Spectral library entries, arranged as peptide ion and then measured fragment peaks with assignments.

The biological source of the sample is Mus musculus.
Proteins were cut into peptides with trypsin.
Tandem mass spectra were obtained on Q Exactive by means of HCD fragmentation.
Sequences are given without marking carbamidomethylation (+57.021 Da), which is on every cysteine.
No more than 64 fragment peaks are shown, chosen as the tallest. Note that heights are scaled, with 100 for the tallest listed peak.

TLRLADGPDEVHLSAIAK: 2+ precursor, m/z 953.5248
136.076 -- 2
137.407 -- 3
137.519 -- 2
138.055 -- 8
138.345 -- 1
140.415 -- 1
147.113 -- 3 y1
147.935 -- 2
187.144 -- 2 a2
204.088 -- 3
210.025 -- 3
218.150 -- 3 y2
229.018 -- 5
269.826 -- 2
331.233 -- 2 y3
371.241 -- 4 b3
402.271 -- 7 y4
413.288 -- 2
489.305 -- 13 y5
602.387 -- 4 y6
652.833 -- 17 b12++
670.390 -- 100 b6
695.384 -- 2
709.372 -- 13 b13++
730.390 -- 2
736.016 -- 2
739.450 -- 6 y7
743.892 -- 9 b14-H2O++
752.889 -- 19 b14++
753.399 -- 6
774.413 -- 3
779.405 -- 42 b15-H2O++
788.414 -- 40 b15++
830.954 -- 13
838.515 -- 2 y8
844.954 -- 42 b16++
880.474 -- 43 b17++
889.482 -- 8
906.439 -- 3
920.432 -- 2
930.986 -- 2
931.524 -- 11
934.486 -- 3
939.492 -- 16 b9
944.523 -- 23 precursor-H2O++
946.820 -- 2
967.566 -- 9 y9
1019.540 -- 3
1041.533 -- 2
1068.536 -- 7 b10
1167.609 -- 10 b11
1236.661 -- 66 y12
1304.663 -- 8 b12
1417.749 -- 8 b13
1504.774 -- 3 b14
1535.818 -- 2 y15
1564.774 -- 9
1566.757 -- 2
Confidence: 0.99

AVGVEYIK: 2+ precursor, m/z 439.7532
68.858 -- 1
68.862 -- 6
70.066 -- 2
72.082 -- 47 imm. V
78.711 -- 1
84.082 -- 4 imm. K-NH3
86.097 -- 9 imm. L/I
104.053 -- 2
120.081 -- 12
129.103 -- 11 y1-H2O
130.087 -- 4 y1-NH3
136.076 -- 3 imm. Y
143.118 -- 100 a2
147.113 -- 8 y1
150.059 -- 18
157.098 -- 7 internal VG
159.113 -- 1
171.113 -- 24 b2
173.093 -- 2
175.090 -- 3
185.165 -- 2
191.118 -- 47
201.124 -- 2
203.085 -- 1
219.113 -- 50
221.096 -- 47
228.135 -- 4 b3
245.129 -- 1
249.161 -- 1
260.198 -- 7 y2
265.119 -- 1 internal EY-CO
286.140 -- 9 internal GVE
290.150 -- 16
293.114 -- 2 internal EY
299.209 -- 1
368.165 -- 2
378.148 -- 2
404.184 -- 1
404.236 -- 2 y7++
409.226 -- 2
411.250 -- 1
421.207 -- 3
423.261 -- 6 y3
435.238 -- 1
449.204 -- 10 internal GVEY
517.269 -- 1
534.294 -- 4 y4-H2O
552.305 -- 5 y4
562.288 -- 3
651.375 -- 2 y5
708.394 -- 19 y6
Confidence: 0.99

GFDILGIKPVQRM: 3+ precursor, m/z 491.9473
102.056 -- 3
110.072 -- 10
120.073 -- 4
120.081 -- 100 imm. F
126.785 -- 2
127.733 -- 2
129.103 -- 77
130.087 -- 4
141.899 -- 2
143.118 -- 3
147.113 -- 5
175.119 -- 3
175.943 -- 2
177.087 -- 3
177.103 -- 99 a2
177.981 -- 2
185.166 -- 3
197.130 -- 2 internal PV
199.181 -- 5
201.124 -- 30 internal DI-CO
205.098 -- 20 b2
215.141 -- 4
229.119 -- 15 internal DI
242.187 -- 2 internal IK
245.079 -- 2
248.140 -- 3
249.533 -- 2
263.102 -- 4 internal FD
279.170 -- 4
305.581 -- 4
320.126 -- 33 b3
379.721 -- 11 y6++
388.186 -- 2
399.224 -- 11 internal DILG
405.212 -- 4 a4
433.204 -- 5 b4
455.795 -- 4
464.775 -- 21 y8++
484.316 -- 3
499.297 -- 6
521.316 -- 47 y9++
577.858 -- 13 y10++
618.776 -- 3
630.340 -- 82 y5
635.372 -- 55 y11++
724.686 -- 2
758.439 -- 27 y6
928.538 -- 21 y8
1041.607 -- 3
1432.186 -- 3
Confidence: 0.99

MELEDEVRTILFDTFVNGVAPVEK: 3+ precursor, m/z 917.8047
233.096 -- 18 a2
258.144 -- 10 y2-H2O
261.091 -- 45 b2
276.155 -- 14 y2
300.156 -- 6
326.170 -- 14 internal PVE
346.141 -- 18 internal FDT-H2O
364.150 -- 10 internal FDT
374.174 -- 6 b3
389.250 -- 10
460.286 -- 11
472.278 -- 94 y4
543.317 -- 53 y5
552.256 -- 11 b9++
561.337 -- 22
642.382 -- 6 y6
665.336 -- 11 b11++
690.378 -- 34
699.406 -- 34 y7
700.400 -- 10
710.313 -- 13
745.837 -- 10
766.861 -- 14
788.377 -- 13
793.373 -- 13
796.406 -- 15 y8-NH3
802.384 -- 52
813.449 -- 88 y8
829.404 -- 11
837.447 -- 100
837.909 -- 17 b14-H2O++
842.911 -- 9
843.416 -- 12
846.911 -- 13 b14++
851.914 -- 56
901.452 -- 22
908.473 -- 10
912.519 -- 55 y9
950.533 -- 83
957.990 -- 11
1049.600 -- 68
1055.518 -- 6 b18++
1059.582 -- 23 y10
1089.555 -- 11
1103.506 -- 17 b9
1125.083 -- 13 y20++
1125.600 -- 9
1148.679 -- 31
1149.665 -- 15
1160.626 -- 11 y11
1173.561 -- 6
1189.607 -- 12 y21++
1216.592 -- 32 b10
1218.606 -- 11
1219.708 -- 21
1246.158 -- 13 y22++
1275.646 -- 12 y12
1329.675 -- 43 b11
1422.715 -- 14 y13
1476.738 -- 16 b12
1477.723 -- 11
1591.760 -- 11 b13
1603.748 -- 6
1692.829 -- 6 b14
Confidence: 0.99